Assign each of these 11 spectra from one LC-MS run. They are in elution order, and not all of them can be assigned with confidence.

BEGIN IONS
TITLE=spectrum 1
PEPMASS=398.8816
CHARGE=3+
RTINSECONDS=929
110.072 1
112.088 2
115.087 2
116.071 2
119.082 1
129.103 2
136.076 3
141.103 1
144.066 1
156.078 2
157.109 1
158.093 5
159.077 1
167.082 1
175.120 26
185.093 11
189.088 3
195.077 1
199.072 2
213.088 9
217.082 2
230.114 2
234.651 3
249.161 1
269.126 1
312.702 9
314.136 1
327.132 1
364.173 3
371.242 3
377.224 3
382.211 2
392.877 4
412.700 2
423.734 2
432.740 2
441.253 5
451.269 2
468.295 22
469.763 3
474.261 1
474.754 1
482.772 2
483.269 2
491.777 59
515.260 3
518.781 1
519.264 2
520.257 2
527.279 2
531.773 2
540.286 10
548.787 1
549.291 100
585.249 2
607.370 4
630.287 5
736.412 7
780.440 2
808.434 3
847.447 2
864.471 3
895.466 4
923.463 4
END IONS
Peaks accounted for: [(112.088, "immonium R-NH3"), (157.109, "y1-H2O"), (158.093, "y1-NH3"), (175.120, "y1"), (185.093, "a2"), (189.088, "internal-DT-CO"), (195.077, "b2-H2O"), (199.072, "internal-DT-H2O"), (213.088, "b2"), (217.082, "internal-DT"), (230.114, "internal-TQ"), (234.651, "y4++"), (312.702, "y5++"), (314.136, "b3"), (364.173, "b6++"), (371.242, "y3"), (377.224, "y6++"), (392.877, "prec-H2O+++"), (412.700, "b7++"), (432.740, "y7-NH3++"), (441.253, "y7++"), (451.269, "y4-NH3"), (468.295, "y4"), (482.772, "y8-H2O++"), (483.269, "y8-NH3++"), (491.777, "y8++"), (515.260, "internal-TQER"), (540.286, "y9-H2O++"), (549.291, "y9++"), (607.370, "y5-NH3"), (736.412, "y6-NH3"), (864.471, "y7-NH3")]
Proposed peptides:
1. PDTQERPPVR: 99%
Modifications: none
Chemical formula: C50H83N17O17
Matched intensity: 83%
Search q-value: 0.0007
Species: Homo sapiens
Neutral mass: 1193.623 Da
Residues the ladder does not order: P8-V9

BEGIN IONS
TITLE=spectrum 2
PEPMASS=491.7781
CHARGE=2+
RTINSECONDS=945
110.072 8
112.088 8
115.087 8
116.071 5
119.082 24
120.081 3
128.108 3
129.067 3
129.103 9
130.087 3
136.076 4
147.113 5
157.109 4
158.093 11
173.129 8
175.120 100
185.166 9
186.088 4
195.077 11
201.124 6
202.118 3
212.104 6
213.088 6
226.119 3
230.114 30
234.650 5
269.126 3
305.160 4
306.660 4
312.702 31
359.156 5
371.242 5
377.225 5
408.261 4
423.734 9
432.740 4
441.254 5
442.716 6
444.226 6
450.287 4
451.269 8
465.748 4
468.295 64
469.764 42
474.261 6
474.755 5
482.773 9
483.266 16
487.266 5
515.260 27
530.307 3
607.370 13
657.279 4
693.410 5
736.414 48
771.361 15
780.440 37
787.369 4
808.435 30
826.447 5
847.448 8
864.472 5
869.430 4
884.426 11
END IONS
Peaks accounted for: [(112.088, "immonium R-NH3"), (157.109, "y1-H2O"), (158.093, "y1-NH3"), (175.120, "y1"), (202.118, "a2"), (212.104, "b2-H2O"), (213.088, "b2-NH3"), (230.114, "b2"), (234.650, "y4++"), (306.660, "b5++"), (312.702, "y5++"), (359.156, "b3"), (371.242, "y3"), (377.225, "y6++"), (432.740, "y7-NH3++"), (441.254, "y7++"), (450.287, "y4-H2O"), (451.269, "y4-NH3"), (468.295, "y4"), (482.773, "prec-H2O++"), (483.266, "prec-NH3++"), (487.266, "a4"), (515.260, "b4"), (607.370, "y5-NH3"), (736.414, "y6-NH3"), (780.440, "a7"), (808.435, "b7"), (864.472, "y7-NH3")]
Proposed peptides:
1. TQERPPVR: 99%
Modifications: none
Chemical formula: C41H71N15O13
Matched intensity: 65%
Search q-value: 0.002
Species: Homo sapiens
Neutral mass: 981.542 Da
Residues the ladder does not order: P6-V7

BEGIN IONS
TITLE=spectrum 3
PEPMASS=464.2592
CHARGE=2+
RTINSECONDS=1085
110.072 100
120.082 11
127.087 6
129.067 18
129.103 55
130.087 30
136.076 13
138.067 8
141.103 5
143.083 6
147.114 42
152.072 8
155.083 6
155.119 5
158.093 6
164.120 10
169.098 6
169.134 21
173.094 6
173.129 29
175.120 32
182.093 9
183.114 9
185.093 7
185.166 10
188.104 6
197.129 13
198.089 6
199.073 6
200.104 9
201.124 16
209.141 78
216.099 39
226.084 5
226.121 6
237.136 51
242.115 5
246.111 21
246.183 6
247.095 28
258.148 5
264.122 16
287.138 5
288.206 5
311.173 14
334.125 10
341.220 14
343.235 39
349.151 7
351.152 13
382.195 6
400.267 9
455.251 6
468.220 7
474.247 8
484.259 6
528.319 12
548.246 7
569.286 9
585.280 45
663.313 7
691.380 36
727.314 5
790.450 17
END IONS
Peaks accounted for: -
Proposed peptides: none found
Neutral mass: 926.504 Da

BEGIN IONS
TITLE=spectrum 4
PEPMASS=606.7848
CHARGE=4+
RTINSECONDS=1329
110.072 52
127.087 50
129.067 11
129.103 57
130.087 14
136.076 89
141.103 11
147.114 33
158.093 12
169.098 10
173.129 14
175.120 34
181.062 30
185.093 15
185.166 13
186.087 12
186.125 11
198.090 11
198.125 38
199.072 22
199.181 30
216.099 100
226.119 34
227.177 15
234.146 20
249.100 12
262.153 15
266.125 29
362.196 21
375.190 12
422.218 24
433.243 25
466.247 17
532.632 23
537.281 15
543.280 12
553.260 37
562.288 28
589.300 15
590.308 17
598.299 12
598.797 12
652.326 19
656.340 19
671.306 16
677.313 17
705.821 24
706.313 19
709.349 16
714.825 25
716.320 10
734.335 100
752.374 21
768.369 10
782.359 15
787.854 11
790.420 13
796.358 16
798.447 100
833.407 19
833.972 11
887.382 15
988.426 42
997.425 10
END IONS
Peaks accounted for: [(110.072, "immonium H"), (129.103, "y1-H2O"), (130.087, "y1-NH3"), (136.076, "immonium Y"), (147.114, "y1"), (158.093, "internal-QG-CO"), (186.087, "internal-QG"), (198.090, "internal-QS-H2O"), (216.099, "internal-QS"), (234.146, "y2"), (249.100, "b2-NH3"), (266.125, "b2"), (422.218, "b4"), (433.243, "y4"), (553.260, "b5"), (562.288, "y5"), (652.326, "b6"), (671.306, "b12++"), (677.313, "y6"), (705.821, "b13-H2O++"), (706.313, "b13-NH3++"), (709.349, "b7"), (714.825, "b13++"), (716.320, "y7-H2O"), (734.335, "y7"), (796.358, "b14++"), (833.407, "y8")]
Proposed peptides:
1. HQGVMVGM[Oxidation]GQK[Carbamidomethyl]DSYVGDEAQSK: 65%
2. HQGVMVGM[Oxidation]GQKD[Carbamidomethyl]SYVGDEAQSK: 5%
Same sequence; the site is what is uncertain.
Neutral mass: 2423.110 Da

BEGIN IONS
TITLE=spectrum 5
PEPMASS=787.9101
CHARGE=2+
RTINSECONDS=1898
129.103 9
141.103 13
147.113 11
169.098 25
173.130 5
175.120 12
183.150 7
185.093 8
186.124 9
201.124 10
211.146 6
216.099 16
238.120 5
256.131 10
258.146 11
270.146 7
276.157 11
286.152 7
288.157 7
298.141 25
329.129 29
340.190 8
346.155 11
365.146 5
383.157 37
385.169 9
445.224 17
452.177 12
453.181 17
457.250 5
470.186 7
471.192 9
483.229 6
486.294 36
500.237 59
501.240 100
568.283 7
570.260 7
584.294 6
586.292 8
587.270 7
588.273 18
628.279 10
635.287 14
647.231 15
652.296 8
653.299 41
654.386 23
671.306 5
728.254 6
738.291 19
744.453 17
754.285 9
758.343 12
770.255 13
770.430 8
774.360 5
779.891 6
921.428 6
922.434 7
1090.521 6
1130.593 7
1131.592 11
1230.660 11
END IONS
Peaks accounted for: [(129.103, "y1-H2O"), (147.113, "y1"), (258.146, "y2-H2O"), (276.157, "y2"), (329.129, "b2-NH3"), (346.155, "b2"), (445.224, "b3"), (486.294, "y4"), (654.386, "y6"), (774.360, "b7"), (921.428, "b8"), (922.434, "b8 isotope"), (1130.593, "y11")]
Proposed peptides:
1. C[Carbamidomethyl]K[Carbamidomethyl]VNSGAFPAPIEK: 70%
Neutral mass: 1573.806 Da

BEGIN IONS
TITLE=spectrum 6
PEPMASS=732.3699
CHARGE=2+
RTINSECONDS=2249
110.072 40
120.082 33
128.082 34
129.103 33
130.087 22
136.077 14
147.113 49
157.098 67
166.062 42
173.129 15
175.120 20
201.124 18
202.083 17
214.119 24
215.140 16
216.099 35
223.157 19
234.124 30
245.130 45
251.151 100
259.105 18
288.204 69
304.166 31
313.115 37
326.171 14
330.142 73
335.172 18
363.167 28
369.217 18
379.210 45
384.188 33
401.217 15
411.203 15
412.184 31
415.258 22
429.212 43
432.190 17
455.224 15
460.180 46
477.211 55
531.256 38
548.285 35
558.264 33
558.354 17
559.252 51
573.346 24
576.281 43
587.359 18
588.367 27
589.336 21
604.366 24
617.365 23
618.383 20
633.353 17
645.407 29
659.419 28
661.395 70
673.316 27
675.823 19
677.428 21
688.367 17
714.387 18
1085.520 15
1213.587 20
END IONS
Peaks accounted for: [(110.072, "immonium H"), (129.103, "y1-H2O"), (130.087, "y1-NH3"), (136.077, "immonium Y"), (147.113, "y1"), (223.157, "a2"), (251.151, "b2"), (379.210, "b3"), (384.188, "b6-NH3++"), (675.823, "y11++"), (1085.520, "y9"), (1213.587, "y10")]
Proposed peptides:
1. IHQIEYAM[Dioxidation]EAVK: 40%
Neutral mass: 1462.725 Da

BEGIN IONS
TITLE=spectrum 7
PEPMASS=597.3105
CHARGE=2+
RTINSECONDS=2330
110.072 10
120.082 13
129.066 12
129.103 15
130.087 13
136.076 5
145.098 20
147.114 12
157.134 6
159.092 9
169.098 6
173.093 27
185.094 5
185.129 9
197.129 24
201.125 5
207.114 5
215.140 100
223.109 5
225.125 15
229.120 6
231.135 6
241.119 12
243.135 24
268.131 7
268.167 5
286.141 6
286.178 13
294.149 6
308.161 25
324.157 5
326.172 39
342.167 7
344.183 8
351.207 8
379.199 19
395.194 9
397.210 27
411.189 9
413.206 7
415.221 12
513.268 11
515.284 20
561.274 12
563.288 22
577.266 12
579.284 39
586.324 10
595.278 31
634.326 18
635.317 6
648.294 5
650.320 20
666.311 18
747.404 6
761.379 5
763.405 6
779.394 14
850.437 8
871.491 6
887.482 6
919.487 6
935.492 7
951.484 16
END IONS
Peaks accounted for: [(129.103, "y1-H2O"), (130.087, "y1-NH3"), (145.098, "internal-TA-CO"), (147.114, "y1"), (157.134, "internal-AL-CO"), (173.093, "internal-TA"), (185.094, "internal-AP[Oxidation]"), (185.129, "internal-AL"), (215.140, "a2"), (225.125, "b2-H2O"), (243.135, "b2"), (268.167, "internal-ITA-H2O"), (286.178, "internal-ITA"), (294.149, "y2"), (326.172, "b3-H2O"), (344.183, "b3"), (395.194, "y3"), (397.210, "b4-H2O"), (415.221, "b4"), (577.266, "y5-H2O"), (595.278, "y5"), (666.311, "y6"), (779.394, "y7"), (850.437, "y8"), (887.482, "y9-CH4SO"), (951.484, "y9")]
Proposed peptides:
1. EITALAP[Oxidation]STM[Oxidation]K: 65%
Neutral mass: 1192.606 Da

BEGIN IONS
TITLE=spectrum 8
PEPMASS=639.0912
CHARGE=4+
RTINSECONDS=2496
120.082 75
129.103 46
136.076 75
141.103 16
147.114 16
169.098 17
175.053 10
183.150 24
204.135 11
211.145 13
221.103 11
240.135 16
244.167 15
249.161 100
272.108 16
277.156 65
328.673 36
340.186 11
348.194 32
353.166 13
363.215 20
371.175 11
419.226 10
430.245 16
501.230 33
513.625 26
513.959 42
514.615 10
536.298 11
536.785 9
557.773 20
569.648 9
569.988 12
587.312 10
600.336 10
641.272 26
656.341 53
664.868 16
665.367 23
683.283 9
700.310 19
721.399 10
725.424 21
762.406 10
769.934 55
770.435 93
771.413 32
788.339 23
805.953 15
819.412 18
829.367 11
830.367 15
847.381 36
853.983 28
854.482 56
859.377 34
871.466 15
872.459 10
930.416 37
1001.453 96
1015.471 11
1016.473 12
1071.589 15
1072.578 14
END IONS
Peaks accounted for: [(120.082, "immonium F"), (272.108, "b2"), (328.673, "y6++"), (340.186, "internal-PIE"), (353.166, "b3-H2O"), (371.175, "b3"), (430.245, "y4"), (513.625, "y14+++"), (513.959, "y14+++ isotope"), (536.298, "y10++"), (569.648, "y16+++"), (600.336, "y11++"), (656.341, "y6"), (664.868, "y12++"), (665.367, "y12++ isotope"), (683.283, "b7-NH3"), (700.310, "b7"), (721.399, "y13++"), (769.934, "y14++"), (770.435, "y14++ isotope"), (829.367, "b8-H2O"), (830.367, "b8-NH3"), (847.381, "b8"), (853.983, "y16++"), (854.482, "y16++ isotope"), (871.466, "y8"), (1015.471, "b10"), (1016.473, "b10 isotope"), (1071.589, "y10")]
Proposed peptides:
1. C[Pyro-carbamidomethyl]KVNSGAFPAPIEKSISKPEGTPR: 40%
Neutral mass: 2552.336 Da

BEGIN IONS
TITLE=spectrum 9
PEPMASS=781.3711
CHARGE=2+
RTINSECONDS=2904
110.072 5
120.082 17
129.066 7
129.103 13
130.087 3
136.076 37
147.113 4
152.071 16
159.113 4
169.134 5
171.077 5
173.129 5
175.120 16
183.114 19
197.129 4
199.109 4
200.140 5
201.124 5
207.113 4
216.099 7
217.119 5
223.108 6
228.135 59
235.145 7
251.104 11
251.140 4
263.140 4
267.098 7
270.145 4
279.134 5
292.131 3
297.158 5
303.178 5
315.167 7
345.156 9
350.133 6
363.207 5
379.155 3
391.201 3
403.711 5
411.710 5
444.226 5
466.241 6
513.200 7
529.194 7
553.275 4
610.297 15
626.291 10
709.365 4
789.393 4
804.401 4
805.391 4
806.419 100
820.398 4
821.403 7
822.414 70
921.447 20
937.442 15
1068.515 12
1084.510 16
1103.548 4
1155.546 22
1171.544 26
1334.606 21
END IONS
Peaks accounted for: [(120.082, "immonium F"), (129.066, "b2"), (136.076, "immonium Y"), (175.120, "y1"), (200.140, "a3"), (223.108, "internal-YS-CO"), (228.135, "b3"), (235.145, "internal-VY-CO"), (251.104, "internal-YS"), (263.140, "internal-VY"), (270.145, "internal-P[Oxidation]VG"), (292.131, "internal-YQ"), (303.178, "y2"), (350.133, "internal-SFD"), (363.207, "a4"), (391.201, "b4"), (411.710, "y7++"), (466.241, "y3"), (513.200, "internal-YSFD"), (553.275, "y4"), (610.297, "y5"), (709.365, "y6"), (804.401, "y7-H2O"), (805.391, "y7-NH3"), (822.414, "y7"), (937.442, "y8"), (1084.510, "y9"), (1171.544, "y10"), (1334.606, "y11")]
Proposed peptides:
1. GAVYSFDP[Oxidation]VGSYQR: 75%
Neutral mass: 1560.728 Da

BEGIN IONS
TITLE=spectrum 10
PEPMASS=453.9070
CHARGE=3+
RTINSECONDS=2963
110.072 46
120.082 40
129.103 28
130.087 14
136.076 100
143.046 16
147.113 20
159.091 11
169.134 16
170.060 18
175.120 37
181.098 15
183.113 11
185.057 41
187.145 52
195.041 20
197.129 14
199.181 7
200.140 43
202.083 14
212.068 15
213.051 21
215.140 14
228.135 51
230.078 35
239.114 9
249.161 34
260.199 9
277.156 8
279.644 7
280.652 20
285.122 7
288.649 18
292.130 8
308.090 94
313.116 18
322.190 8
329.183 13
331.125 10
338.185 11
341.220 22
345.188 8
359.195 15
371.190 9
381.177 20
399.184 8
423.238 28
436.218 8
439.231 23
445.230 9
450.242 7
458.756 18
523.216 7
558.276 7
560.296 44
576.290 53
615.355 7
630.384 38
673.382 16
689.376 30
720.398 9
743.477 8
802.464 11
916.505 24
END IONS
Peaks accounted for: [(110.072, "immonium H"), (120.082, "immonium F"), (175.120, "y1"), (202.083, "a2"), (212.068, "b2-H2O"), (213.051, "b2-NH3"), (230.078, "b2"), (279.644, "y4-H2O++"), (288.649, "y4++"), (313.116, "b3-H2O"), (322.190, "y2"), (329.183, "internal-NTI"), (331.125, "b3"), (341.220, "internal-INL"), (345.188, "y5++"), (423.238, "y3"), (450.242, "y7-NH3++"), (458.756, "y7++"), (558.276, "y4-H2O"), (576.290, "y4"), (689.376, "y5"), (802.464, "y6"), (916.505, "y7")]
Proposed peptides:
1. DNTINLIH[Oxidation]TFR: 70%
Neutral mass: 1358.699 Da

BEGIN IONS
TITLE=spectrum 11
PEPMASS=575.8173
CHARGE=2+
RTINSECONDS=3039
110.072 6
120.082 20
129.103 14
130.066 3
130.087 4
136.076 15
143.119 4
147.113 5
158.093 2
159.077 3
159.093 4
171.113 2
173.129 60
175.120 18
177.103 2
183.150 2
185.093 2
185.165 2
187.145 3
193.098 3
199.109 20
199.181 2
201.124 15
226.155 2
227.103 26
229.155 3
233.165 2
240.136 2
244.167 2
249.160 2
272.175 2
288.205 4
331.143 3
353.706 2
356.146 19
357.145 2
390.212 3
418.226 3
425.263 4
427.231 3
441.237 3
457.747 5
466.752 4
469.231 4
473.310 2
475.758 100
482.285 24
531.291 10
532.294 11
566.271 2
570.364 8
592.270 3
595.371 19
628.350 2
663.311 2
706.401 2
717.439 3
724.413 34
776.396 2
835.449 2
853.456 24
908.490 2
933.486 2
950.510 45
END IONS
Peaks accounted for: [(110.072, "immonium H"), (143.119, "internal-IG-CO"), (158.093, "y1-NH3"), (171.113, "internal-IG"), (173.129, "a2"), (175.120, "y1"), (199.109, "internal-PE-CO"), (201.124, "b2"), (227.103, "internal-PE"), (288.205, "y2"), (353.706, "y6-H2O++"), (356.146, "internal-PEE"), (418.226, "y7-H2O++"), (425.263, "y3"), (427.231, "y7++"), (466.752, "y8-H2O++"), (469.231, "internal-LPEE"), (475.758, "y8++"), (482.285, "y4"), (595.371, "y5"), (663.311, "internal-PEEIGH"), (706.401, "y6-H2O"), (724.413, "y6"), (835.449, "y7-H2O"), (853.456, "y7"), (933.486, "y8-NH3"), (950.510, "y8")]
Proposed peptides:
1. SLPEEIGHLR: 99%
Modifications: none
Chemical formula: C50H83N15O16
Matched intensity: 74%
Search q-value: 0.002
Species: Homo sapiens
Neutral mass: 1149.620 Da
Residues the ladder does not order: S1-L2

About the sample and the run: Organism of origin: Homo sapiens. Protein digestion was performed with trypsin. The measurements used Q Exactive as the mass spectrometer and HCD for fragmentation.